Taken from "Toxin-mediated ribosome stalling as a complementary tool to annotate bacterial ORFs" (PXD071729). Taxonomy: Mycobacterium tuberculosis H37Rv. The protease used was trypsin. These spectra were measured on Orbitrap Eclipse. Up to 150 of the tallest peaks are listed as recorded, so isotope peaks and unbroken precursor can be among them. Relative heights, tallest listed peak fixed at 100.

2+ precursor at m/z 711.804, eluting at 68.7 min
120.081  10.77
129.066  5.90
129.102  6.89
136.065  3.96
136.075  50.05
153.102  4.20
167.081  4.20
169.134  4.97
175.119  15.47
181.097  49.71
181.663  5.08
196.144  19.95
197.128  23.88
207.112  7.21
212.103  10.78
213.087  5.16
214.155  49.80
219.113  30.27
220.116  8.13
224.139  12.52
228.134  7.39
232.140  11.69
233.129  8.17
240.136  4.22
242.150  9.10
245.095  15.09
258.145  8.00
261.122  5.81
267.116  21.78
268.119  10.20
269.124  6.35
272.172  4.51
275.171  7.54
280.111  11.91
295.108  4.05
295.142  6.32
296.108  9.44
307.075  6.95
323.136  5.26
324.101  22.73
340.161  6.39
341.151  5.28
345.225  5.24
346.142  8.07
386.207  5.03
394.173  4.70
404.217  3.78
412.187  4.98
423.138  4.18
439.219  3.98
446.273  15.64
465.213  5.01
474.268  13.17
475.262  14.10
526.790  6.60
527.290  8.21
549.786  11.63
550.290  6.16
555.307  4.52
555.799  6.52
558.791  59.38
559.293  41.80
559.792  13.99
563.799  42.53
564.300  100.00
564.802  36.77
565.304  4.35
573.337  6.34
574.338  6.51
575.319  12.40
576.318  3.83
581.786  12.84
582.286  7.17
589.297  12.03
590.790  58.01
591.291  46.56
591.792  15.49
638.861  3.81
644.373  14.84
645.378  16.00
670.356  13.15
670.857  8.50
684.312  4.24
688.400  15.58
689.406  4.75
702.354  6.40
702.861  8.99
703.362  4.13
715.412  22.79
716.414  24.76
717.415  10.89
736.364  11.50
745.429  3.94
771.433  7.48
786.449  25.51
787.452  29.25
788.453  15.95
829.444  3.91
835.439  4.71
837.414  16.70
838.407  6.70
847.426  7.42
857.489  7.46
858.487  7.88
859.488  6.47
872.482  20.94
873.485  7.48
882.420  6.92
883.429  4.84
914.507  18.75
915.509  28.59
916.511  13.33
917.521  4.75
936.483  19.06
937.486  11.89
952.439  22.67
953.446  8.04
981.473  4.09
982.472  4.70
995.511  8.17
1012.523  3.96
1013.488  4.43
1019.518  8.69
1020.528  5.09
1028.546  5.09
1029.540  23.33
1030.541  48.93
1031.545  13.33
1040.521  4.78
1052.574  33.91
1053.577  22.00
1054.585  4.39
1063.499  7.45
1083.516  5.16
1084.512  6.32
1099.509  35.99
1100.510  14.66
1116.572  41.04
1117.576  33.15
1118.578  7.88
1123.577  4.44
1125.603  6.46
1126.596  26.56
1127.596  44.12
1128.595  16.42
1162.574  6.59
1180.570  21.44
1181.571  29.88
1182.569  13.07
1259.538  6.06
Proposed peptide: YC[+57.0215]FDTFNAEQK
Conf.: 90%
Modifications: carbamidomethylation on C2; Molecular formula: C63H87N15O21S; Share of listed intensity explained: 12%; Bond coverage: 8 of 10; Protein match: S-nitrosomycothiol reductase MscR (mscR, O53533); Location: 106-116; Species: Mycobacterium tuberculosis; Neutral mass: 1421.593 Da
Matched peaks:
y(2): 275.171
y(3): 404.217
y(5): 589.297
y(6): 736.364
y(7): 837.414
y(8): 952.439
y(9): 1099.509
y(10): 1259.538
b(2): 324.101
y(1)-18: 129.102
y(2)-17: 258.145
y(3)-18: 386.207
a(2): 296.108
imm F: 120.081
imm Y: 136.075
y(8)+i: 953.446
y(9)+i: 1100.510
Likely interfering peptide: YMPNGAAAAVGLER/2 at m/z 710.36, with y(1) 175.119, y(4) 474.268, y(5) 573.337, y(6) 644.373, y(7) 715.412, y(8) 786.449, y(9) 857.489, y(10) 914.507, y(11) 1028.546, y(12) 1125.603